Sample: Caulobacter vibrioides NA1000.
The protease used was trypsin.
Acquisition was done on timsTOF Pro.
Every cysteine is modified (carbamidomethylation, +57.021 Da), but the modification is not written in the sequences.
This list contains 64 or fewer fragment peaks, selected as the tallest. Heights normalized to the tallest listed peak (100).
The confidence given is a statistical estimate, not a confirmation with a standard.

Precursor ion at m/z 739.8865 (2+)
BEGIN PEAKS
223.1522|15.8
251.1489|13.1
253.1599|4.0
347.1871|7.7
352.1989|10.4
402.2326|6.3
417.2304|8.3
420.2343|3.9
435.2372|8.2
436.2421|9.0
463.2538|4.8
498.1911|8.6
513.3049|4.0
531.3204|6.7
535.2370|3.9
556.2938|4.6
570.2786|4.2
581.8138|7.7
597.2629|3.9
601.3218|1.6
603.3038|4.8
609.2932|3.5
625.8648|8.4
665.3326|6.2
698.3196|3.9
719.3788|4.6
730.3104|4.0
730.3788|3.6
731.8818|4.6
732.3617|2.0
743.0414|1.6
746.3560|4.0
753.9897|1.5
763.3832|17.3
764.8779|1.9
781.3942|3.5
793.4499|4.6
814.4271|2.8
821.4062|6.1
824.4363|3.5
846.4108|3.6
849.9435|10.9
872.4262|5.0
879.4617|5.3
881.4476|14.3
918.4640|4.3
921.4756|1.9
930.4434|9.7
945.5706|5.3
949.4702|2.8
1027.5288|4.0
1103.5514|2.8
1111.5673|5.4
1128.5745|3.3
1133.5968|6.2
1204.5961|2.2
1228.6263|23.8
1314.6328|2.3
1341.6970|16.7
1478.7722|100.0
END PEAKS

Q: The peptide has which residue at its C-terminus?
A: K, that is, lysine.

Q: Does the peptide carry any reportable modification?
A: No modification to report.

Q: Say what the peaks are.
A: 347.1871 is y3 +AEK | 531.3204 is y5 +LA | 879.4617 is y8 +YGQ | 1228.6263 is y11 +TTF | 1341.6970 is y12 +I | 251.1489 is b2 +HI | 352.1989 is b3 +T | 763.3832 is b6 +TFY | 513.3049 is y5-H2O | 435.2372 is b4-H2O | 930.4434 is b8-H2O | 1314.6328 is b12-H2O | 223.1522 is a2 | 1478.7722 is precursor | 463.2538 is ITTF internal

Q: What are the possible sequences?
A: HITTFYGQLAAEK
Confidence: firm
Competing matches: none found